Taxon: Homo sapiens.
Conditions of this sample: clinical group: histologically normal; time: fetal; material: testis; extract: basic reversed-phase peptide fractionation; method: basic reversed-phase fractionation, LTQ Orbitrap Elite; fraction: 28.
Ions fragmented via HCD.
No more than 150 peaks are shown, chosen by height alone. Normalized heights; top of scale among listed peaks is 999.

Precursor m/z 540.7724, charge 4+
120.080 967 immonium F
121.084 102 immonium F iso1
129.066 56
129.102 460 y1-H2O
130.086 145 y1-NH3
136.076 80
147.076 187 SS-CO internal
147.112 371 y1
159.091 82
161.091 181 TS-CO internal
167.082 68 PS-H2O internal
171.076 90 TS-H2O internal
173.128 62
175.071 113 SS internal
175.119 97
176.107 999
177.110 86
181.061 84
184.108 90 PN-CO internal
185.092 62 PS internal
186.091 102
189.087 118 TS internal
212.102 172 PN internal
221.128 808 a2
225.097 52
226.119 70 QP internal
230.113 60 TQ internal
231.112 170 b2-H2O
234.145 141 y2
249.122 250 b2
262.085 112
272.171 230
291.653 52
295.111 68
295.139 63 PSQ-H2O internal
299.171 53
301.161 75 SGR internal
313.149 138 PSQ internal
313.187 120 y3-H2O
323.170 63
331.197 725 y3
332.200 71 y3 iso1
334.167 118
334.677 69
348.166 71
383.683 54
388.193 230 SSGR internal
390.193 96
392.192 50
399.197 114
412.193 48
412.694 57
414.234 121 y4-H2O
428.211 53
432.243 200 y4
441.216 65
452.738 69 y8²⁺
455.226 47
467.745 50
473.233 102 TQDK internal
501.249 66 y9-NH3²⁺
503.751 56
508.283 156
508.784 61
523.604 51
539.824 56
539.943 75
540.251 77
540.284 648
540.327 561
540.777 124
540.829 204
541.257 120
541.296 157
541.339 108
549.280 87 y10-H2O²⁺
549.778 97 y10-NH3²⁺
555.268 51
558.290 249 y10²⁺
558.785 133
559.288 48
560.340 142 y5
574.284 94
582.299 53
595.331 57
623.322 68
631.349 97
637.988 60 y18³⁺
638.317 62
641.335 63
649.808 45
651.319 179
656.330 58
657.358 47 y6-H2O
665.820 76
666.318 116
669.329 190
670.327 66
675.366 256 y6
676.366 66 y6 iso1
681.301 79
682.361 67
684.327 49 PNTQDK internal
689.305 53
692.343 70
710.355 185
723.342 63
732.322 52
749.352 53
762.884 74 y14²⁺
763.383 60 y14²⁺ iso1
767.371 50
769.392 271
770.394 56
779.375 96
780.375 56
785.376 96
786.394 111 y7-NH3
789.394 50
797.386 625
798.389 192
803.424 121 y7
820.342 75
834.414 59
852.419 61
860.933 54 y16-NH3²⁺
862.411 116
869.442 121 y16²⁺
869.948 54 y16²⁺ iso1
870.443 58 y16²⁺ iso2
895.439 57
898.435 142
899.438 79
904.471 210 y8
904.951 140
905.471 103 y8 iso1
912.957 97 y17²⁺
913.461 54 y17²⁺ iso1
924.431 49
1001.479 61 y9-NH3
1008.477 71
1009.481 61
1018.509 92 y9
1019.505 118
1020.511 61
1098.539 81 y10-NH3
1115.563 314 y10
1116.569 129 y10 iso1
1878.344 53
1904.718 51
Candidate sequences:
- FTSSGRPPSQPNTQDKTPSK: 99%
Chemical formula: C91H146N28O33
Precursor error: -0.1 ppm
Share of listed intensity explained: 48%
Bonds covered: 14 of 19
Source protein: Cip1-interacting zinc finger protein (CIZ1, Q9ULV3)
Position in protein: 860-879
Neutral mass: 2159.060 Da
Residues whose order the peaks leave open: F1-T2, G5-R6, P7-Q10